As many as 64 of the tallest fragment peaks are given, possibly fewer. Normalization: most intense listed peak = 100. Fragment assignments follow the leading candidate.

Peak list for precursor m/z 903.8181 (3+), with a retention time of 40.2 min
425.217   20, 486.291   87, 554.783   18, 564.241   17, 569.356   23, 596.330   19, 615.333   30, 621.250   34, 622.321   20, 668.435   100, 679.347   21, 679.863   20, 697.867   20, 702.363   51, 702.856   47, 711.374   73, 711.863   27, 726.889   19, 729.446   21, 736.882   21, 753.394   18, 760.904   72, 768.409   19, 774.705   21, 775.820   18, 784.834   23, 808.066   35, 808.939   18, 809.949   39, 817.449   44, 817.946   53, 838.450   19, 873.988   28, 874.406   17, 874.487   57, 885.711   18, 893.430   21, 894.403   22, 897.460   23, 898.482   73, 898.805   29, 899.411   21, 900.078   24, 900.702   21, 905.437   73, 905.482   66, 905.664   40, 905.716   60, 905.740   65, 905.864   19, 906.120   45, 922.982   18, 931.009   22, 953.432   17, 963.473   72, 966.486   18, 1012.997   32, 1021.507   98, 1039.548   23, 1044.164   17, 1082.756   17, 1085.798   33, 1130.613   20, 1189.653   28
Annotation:
486.29	y4
615.33	y5 +E
702.36	y6 +S
425.22	y7^2+ +F
963.47	y8 +N
1189.65	y10 +LI
1021.51	y18^2+
569.36	b5
668.44	b6 +V
711.37	b13^2+
760.90	b14^2+ +V
817.45	b15^2+ +L
873.99	b16^2+ +I
931.01	b17^2+ +N
1013.00	y18-17^2+
702.86	b13-17^2+
808.94	b15-17^2+
1039.55	b19-17^2+
817.95	b15^2+ isotope
874.49	b16^2+ isotope
Best candidate: VIKVEVPDGNNQQVLINFSEPLEK
Probability: 90%
Monoisotopic mass: 2708.4385 Da
Precursor error: -2.2 ppm
Explained intensity: 44%
Cleavages seen: 10 of 23
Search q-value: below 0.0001
Neutral mass: 2708.432 Da

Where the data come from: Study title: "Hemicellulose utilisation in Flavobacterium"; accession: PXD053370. Species: Flavobacterium sp. F52. Proteolysis: trypsin. Tandem mass spectra were obtained on Orbitrap Fusion.